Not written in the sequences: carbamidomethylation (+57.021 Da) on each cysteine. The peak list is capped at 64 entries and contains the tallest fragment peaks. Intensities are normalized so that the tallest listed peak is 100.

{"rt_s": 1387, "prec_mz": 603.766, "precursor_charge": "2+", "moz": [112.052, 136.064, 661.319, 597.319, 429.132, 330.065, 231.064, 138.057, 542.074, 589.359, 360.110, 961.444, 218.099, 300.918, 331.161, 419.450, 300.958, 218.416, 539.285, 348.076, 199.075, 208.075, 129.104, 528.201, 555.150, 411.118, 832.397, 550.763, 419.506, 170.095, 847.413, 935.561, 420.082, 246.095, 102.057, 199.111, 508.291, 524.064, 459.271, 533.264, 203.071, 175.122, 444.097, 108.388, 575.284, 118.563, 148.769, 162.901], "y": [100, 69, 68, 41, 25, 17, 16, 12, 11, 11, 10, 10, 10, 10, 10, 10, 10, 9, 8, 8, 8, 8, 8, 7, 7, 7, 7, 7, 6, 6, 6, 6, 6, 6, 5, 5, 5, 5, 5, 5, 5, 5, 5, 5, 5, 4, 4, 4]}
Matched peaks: {"175.122": "y1", "661.319": "y5", "331.161": "y5(2+)", "847.413": "y7", "231.064": "b2", "360.110": "b3", "597.319": "y5-64", "429.132": "b4-18", "528.201": "b5-18", "203.071": "a2", "102.057": "E immonium"}
Possible identities:
1) DDESVPQNM(ox)R (0.90)
PTMs: oxidation on M9
Explained intensity: 32%
Backbone bonds with an ion: 4 of 9
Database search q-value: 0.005
Source protein: 5-amino-6-ribitylamino-2,4(1H, 3H)-pyrimidinedione 5'-phosphate phosphatase (Promiscuous) (ribZC, A0A1D2KYN2)
Protein positions: 119-128

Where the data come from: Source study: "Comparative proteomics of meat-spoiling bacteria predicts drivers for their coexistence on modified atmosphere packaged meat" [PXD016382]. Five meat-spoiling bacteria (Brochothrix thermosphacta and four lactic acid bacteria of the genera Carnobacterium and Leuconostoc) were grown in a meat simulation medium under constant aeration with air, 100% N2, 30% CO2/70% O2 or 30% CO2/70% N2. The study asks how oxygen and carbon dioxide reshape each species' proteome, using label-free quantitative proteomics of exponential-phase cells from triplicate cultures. Recorded for this sample: material: bacterial cells; medium: meat simulation medium; time: exponential growth phase. Protein digestion was performed with trypsin. Fragmentation was carried out by HCD, with Q Exactive HF-X as the instrument.